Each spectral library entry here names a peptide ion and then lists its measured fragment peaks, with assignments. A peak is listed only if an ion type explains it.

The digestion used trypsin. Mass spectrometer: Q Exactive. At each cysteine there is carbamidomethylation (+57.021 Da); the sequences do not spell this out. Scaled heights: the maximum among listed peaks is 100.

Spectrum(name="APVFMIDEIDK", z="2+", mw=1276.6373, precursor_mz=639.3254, mz_values=[102.055,104.053,120.081,129.102,130.086,141.102,147.113,169.097,169.133,197.128,201.122,219.148,229.117,245.076,247.143,251.120,262.139,268.165,279.116,344.197,358.159,360.156,375.223,415.232,475.234,489.199,504.265,619.295,732.374,863.414,1010.488,1109.553], intensity_values=[10.2,12.2,37.3,21.9,18.2,65.8,20.5,100.0,73.3,39.3,7.8,11.6,13.7,19.2,13.0,9.6,39.5,22.4,17.9,17.6,30.0,6.1,13.0,6.9,4.6,16.2,18.1,25.1,33.9,33.5,77.4,25.6], ion=["E immonium","M immonium","F immonium","y1-18","y1-17","a2","y1","b2","int PV-28","int PV","int ID-28","int VF-28","int ID","int DE","int VF","int FM-28","y2","b3","int FM","int PVF","int IDE","int MID","y3","b4","int PVFM","int MIDE","y4","y5","y6","y7","y8","y9"])
Estimated confidence: secure

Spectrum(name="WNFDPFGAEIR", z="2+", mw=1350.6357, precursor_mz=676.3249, mz_values=[120.081,129.066,159.091,175.118,284.103,288.202,301.129,373.186,431.170,502.228,545.301,546.197,692.372,772.400,789.423,904.449,1051.523,1165.562], intensity_values=[10.6,2.3,41.8,10.3,25.0,11.5,7.1,1.9,2.1,4.7,8.6,1.8,4.7,2.7,100.0,1.8,2.5,1.9], ion=["F immonium","int GA","W immonium","y1","b2-17","y2","b2","int PFGA","b3-17","int PFGAE","y5","b4-17","y6","y7-17","y7","y8","y9","y10"])
Estimated confidence: secure